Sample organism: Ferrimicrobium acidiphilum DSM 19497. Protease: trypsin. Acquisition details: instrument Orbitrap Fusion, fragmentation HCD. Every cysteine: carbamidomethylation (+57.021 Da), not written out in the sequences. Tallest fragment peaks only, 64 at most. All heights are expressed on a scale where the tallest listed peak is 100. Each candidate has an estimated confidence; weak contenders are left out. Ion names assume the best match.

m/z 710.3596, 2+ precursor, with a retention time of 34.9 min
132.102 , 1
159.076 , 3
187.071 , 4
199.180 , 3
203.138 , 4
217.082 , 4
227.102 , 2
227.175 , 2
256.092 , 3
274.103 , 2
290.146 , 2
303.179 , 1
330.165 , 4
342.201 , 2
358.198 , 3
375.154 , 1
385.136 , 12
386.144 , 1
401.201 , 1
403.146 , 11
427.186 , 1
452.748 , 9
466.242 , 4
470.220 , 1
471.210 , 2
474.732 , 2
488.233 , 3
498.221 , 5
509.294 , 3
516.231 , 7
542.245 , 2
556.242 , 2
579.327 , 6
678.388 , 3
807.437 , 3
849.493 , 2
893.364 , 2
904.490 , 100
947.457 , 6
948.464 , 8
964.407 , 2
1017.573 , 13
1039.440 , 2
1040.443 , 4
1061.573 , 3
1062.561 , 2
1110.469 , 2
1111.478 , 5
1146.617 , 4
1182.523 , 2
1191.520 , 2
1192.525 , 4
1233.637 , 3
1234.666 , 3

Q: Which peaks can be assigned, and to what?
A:
  303.179 y2
  466.242 y3
  579.327 y4
  678.388 y5
  807.437 y6
  904.490 y7
  452.748 y7^2
  1017.573 y8
  509.294 y8^2
  1146.617 y9
  187.071 b2
  274.103 b3
  403.146 b4
  516.231 b5
  256.092 b3-H2O
  385.136 b4-H2O
  498.221 b5-H2O
  159.076 a2
  375.154 a4
  488.233 a5
  217.082 internal SE
  227.102 internal PE
  330.165 internal SEL
  342.201 internal EVL
  401.201 internal ASEL

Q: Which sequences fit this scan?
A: DASELPEVLYQR, secure, 99%